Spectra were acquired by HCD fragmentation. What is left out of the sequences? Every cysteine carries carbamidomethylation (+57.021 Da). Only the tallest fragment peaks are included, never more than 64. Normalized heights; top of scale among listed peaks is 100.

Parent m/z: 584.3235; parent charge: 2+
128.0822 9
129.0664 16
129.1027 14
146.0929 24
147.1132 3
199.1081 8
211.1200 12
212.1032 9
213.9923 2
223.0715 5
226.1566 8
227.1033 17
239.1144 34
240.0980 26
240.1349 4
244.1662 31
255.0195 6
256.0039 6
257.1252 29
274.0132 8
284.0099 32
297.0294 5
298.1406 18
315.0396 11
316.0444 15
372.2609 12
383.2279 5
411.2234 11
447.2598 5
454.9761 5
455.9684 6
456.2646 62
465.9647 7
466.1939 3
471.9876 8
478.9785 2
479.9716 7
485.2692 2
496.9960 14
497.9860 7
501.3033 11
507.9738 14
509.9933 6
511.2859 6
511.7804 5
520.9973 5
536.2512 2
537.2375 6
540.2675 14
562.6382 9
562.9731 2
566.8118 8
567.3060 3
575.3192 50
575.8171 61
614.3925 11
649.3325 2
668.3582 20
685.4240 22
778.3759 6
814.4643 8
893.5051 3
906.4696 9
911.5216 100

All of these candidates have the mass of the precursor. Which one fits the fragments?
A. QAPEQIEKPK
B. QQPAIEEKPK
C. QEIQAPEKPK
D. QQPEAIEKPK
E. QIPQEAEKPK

QQPEAIEKPK, option D.

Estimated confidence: high, 99%
What each peak is:
147.1132 y1+
244.1662 y2+
372.2609 y3+
501.3033 y4+
614.3925 y5+
685.4240 y6+
814.4643 y7+
911.5216 y8+
456.2646 y8++
257.1252 b2+
129.1027 y1-H2O+
226.1566 y2-H2O+
893.5051 y8-H2O+
447.2598 y8-H2O++
511.2859 y9-H2O++
511.7804 y9-NH3++
239.1144 b2-H2O+
240.0980 b2-NH3+
466.1939 b4-NH3+
536.2512 b5-H2O+
649.3325 b6-H2O+
778.3759 b7-H2O+
906.4696 b8-H2O+
575.3192 p-H2O++
199.1081 internal-PE-CO
227.1033 internal-PE
298.1406 internal-PEA
411.2234 internal-PEAI
540.2675 internal-PEAIE
668.3582 internal-PEAIEK
575.8171 p-H2O++ M+1